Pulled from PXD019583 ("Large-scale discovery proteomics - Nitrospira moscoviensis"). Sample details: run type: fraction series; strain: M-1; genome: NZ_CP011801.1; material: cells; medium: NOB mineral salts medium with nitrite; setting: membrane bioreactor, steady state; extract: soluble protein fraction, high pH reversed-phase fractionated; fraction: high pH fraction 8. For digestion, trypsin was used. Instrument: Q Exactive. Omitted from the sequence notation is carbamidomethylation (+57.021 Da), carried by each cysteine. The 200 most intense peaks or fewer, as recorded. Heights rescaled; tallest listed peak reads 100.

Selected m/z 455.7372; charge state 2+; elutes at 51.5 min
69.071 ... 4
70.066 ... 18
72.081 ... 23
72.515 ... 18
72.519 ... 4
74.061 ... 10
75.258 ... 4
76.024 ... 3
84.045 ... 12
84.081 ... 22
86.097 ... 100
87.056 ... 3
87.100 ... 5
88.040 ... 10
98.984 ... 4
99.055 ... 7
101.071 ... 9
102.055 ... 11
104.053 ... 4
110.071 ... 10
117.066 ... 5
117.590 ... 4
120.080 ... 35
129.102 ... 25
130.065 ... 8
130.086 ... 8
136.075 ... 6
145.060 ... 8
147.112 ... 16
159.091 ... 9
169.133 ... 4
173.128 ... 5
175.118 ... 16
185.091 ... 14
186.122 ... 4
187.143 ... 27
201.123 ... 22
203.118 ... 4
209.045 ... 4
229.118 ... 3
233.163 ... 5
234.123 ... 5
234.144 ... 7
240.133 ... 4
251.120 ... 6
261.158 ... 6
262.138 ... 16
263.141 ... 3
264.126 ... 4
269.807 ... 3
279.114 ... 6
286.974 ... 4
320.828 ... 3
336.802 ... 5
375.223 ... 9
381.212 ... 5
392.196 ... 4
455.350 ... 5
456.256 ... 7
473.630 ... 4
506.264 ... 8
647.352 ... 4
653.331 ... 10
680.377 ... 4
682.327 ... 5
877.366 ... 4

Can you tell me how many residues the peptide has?
8 residues in total.

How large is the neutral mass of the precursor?
Neutral mass = 2 × (m/z − 1.00728) = 909.460 Da.

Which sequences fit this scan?
GSLFMIDK
Assignment confidence: 99%

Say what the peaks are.
* 86.10 = immonium L/I
* 120.08 = immonium F
* 129.10 = y1-H2O
* 84.08 = immonium K-NH3
* 147.11 = y1
* 262.14 = y2
* 88.04 = immonium D
* 653.33 = y5
* 375.22 = y3
* 130.09 = y1-NH3
* 145.06 = b2
* 506.26 = y4
* 117.07 = a2
* 87.10 = immonium L/I iso1
* 240.13 = b3-H2O
* 104.05 = immonium M
* 392.20 = internal-LFM
* 263.14 = y2 iso1

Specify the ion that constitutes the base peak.
The peak at m/z 86.097 belongs to immonium L/I, i.e. the immonium ion of leucine or isoleucine.